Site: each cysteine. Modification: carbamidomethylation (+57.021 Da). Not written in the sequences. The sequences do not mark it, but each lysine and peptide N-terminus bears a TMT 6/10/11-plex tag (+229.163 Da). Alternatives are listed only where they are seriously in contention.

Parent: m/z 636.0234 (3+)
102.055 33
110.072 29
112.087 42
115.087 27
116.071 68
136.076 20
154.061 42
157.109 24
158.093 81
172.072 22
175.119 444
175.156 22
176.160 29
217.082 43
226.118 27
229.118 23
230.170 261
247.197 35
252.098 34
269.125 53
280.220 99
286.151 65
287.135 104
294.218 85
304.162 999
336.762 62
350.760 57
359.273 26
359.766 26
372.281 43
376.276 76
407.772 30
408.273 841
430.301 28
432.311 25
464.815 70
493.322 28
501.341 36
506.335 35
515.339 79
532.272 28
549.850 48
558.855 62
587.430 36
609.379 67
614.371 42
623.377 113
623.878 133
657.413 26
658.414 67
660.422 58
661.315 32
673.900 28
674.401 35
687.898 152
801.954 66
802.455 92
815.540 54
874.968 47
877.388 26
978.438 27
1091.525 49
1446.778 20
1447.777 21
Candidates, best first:
- KLDLTSEELDER (prob. 99%)
PTMs: only the fixed ones
Chemical formula: C76[13C]8H142N18[15N]2O29
Monoisotopic mass: 1905.0461 Da
Intensity explained: 77%
Bonds covered: 10 of 11
From protein: Myosin XVIIIb (Myo18b, E9PV66)
Assignments:
y1 175.119
y2 304.162
y4 532.272
y5 661.315
y7 877.388
y8 978.438
y9 1091.525
b1 587.430
b1 2+ 294.218
b2 2+ 350.760
b3 815.540
b3 2+ 408.273
b4 2+ 464.815
b5 2+ 515.339
b6 2+ 558.855
b7 2+ 623.377
b8 2+ 687.898
b10 2+ 801.954
y1-H2O 157.109
y1-NH3 158.093
y2-H2O 286.151
y2-NH3 287.135
b5-H2O 2+ 506.335
b6-H2O 2+ 549.850
b7-H2O 2+ 614.371
int(SE) 217.082
int(LD) 229.118
Imm-E 102.055
Imm-R-NH3 112.087
intact tag 230.170
b7 2+ M+1 623.878
b10 2+ M+1 802.455

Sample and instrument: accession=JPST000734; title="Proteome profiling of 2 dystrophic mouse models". Source species: Mus musculus. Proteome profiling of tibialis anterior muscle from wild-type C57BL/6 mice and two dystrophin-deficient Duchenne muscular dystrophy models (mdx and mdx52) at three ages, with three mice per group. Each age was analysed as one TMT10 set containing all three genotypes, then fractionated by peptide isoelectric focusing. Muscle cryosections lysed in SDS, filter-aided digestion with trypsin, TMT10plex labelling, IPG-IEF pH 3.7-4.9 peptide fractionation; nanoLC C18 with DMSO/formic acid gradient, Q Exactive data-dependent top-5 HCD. Conditions of this sample: strain: C57BL/6 background; material: tibialis anterior muscle; health: mixed: healthy and Duchenne muscular dystrophy models; time: 16 weeks of age; multiplexed genotypes: wild type, mdx, mdx52 (3 mice each); fraction: IEF fraction 32. Cleavage enzyme: trypsin. MS instrument: Q Exactive | fragmentation: HCD.